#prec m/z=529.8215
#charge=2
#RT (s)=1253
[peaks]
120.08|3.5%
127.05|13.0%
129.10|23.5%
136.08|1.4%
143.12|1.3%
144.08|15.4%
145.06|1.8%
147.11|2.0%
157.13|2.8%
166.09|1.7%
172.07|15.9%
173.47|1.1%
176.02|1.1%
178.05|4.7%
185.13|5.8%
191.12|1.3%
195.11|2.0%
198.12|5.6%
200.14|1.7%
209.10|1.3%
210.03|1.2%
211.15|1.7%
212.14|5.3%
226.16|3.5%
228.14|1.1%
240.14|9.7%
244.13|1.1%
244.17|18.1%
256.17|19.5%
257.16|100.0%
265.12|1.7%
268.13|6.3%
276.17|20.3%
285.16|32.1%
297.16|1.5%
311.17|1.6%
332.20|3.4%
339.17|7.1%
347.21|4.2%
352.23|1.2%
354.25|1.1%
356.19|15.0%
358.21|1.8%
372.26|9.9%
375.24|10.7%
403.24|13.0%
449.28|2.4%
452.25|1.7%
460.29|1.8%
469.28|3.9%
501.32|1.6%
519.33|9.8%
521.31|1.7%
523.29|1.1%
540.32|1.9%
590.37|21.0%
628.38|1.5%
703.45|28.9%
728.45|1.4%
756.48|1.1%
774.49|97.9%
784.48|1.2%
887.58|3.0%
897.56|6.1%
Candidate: [Carbamidomethyl]-NIALAFKPK, likely
Peak annotations: a2 (257.16); y7 (774.49); b2 (285.16); y6 (703.45); y1-H2O (129.10); y5 (590.37); int FK (276.17); int ALA (256.17); y2 (244.17); b1 (172.07); a1 (144.08); b3 (356.19); int ALAF (403.24); y3 (372.26); y4 (519.33); b3-NH3 (339.17); b2-NH3 (268.13); int IA (185.13); int AFK (347.21); b4 (469.28); y2-H2O (226.16); Imm-F (120.08); int LAF (332.20); y8 (887.58); int IA-CO (157.13); y1 (147.11); b5 (540.32); int LAFK (460.29); b4-NH3 (452.25); parent-NH3²⁺ (521.31); y4-H2O (501.32); y6²⁺ (352.23); b5-NH3 (523.29); y3-H2O (354.25)

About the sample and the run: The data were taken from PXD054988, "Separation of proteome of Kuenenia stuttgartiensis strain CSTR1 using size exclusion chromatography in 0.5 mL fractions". Sample species: Candidatus Kuenenia stuttgartensis. Digested with trypsin. Which instrument and fragmentation? Orbitrap Fusion and HCD.